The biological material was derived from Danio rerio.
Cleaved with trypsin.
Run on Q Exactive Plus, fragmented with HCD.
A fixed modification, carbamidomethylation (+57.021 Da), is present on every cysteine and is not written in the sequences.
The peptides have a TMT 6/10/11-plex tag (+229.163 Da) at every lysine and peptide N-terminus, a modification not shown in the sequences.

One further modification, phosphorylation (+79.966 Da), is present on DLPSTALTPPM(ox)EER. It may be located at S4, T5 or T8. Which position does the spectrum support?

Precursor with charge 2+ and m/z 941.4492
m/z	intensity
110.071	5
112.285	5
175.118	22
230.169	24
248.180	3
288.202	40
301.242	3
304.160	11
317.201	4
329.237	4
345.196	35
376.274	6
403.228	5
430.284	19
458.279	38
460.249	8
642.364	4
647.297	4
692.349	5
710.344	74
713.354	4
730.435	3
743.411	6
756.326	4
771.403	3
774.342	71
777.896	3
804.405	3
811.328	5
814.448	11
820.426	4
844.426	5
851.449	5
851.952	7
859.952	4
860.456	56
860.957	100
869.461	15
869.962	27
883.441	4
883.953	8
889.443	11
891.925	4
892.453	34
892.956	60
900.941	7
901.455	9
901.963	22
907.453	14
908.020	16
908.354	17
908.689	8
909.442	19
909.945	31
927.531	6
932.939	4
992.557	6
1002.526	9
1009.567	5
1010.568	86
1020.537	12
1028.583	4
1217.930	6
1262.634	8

The signal assigned to b5 at 743.411, b6 at 814.448 and b7 at 927.531 is compatible with T8 and not with T5. Ion(s) b5 at 743.411, b6 at 814.448 and b7 at 927.531: match for T8, no match for S4. The modification is placed on T8, which gives DLPSTALT(ph)PPM(ox)EER.

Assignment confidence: almost certain, 99%
Peak assignments: 175.12 [y1]; 230.17 [whole tag]; 304.16 [y2]; 317.20 [a1]; 345.20 [b1]; 430.28 [a2]; 458.28 [b2]; 642.36 [b4]; 710.34 [y6-64]; 743.41 [b5]; 756.33 [y6-18]; 774.34 [y6]; 814.45 [b6]; 892.45 [p-98^2]; 892.96 [p-98^2 iso1]; 909.44 [p-64^2]; 909.95 [p-64^2 iso1]; 927.53 [b7]; 1010.57 [b8-98]